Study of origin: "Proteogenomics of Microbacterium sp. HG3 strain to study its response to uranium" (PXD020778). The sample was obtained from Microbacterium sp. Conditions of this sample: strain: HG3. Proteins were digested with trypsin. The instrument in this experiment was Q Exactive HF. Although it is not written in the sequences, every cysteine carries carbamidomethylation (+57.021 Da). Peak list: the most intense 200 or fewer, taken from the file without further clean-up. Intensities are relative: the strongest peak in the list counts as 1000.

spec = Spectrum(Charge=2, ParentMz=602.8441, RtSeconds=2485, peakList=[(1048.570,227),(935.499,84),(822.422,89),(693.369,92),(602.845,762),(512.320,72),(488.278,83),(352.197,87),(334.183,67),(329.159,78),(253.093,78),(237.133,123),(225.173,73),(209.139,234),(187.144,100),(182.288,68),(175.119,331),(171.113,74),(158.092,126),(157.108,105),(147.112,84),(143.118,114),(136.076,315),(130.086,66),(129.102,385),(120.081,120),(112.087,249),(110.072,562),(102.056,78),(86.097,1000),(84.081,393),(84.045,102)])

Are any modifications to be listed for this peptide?
No, none.

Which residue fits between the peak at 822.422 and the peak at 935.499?
Subtraction gives 113.077, which matches the residue mass of leucine or isoleucine (L/I) (113.084).

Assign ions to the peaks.
175.119: y1
693.369: y7
822.422: y8
935.499: y9
1048.570: y10
512.320: b4
157.108: y1-H2O
158.092: y1-NH3
329.159: y4-NH3
602.845: precursor++
84.045: imm. E-H2O
86.097: imm. L/I
102.056: imm. E
112.087: imm. R-NH3
120.081: imm. F

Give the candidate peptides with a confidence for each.
RILETVFGGGR
Estimated confidence: very strong, 99%
Alternative assignments: none in contention